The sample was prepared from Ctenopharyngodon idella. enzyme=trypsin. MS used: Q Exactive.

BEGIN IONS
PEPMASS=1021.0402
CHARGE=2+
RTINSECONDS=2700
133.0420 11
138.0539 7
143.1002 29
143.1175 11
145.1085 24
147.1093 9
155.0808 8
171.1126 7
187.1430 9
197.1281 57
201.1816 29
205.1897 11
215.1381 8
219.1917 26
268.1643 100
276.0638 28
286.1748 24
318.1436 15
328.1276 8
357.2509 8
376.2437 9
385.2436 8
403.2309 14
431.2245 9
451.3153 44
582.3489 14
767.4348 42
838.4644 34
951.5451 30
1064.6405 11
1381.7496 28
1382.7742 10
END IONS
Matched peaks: 451.32 y1; 582.35 y2; 767.43 y4; 838.46 y5; 951.55 y6; 1064.64 y7; 215.14 b2; 286.17 b3; 385.24 b4; 197.13 b2-H2O; 268.16 b3-H2O; 187.14 a2; 357.25 a4; 143.12 internal AV-CO; 155.08 internal PG; 171.11 internal AV; 276.06 internal C(cam)D; 318.14 internal PGY; 431.22 internal PGYI; 133.04 immonium C(cam)
First choice: ITAVC(cam)DPGYILAGQMK(itraq8)
ID confidence: 99%
Modifications: carbamidomethylation on C5 and an iTRAQ 8-plex tag on K16
Formula: C83[13C]7H149N22[15N]O26S2
Error: -1.6 ppm
Backbone bonds with an ion: 9 of 15
Organism: Ctenopharyngodon idella
Measured neutral mass: 2040.066 Da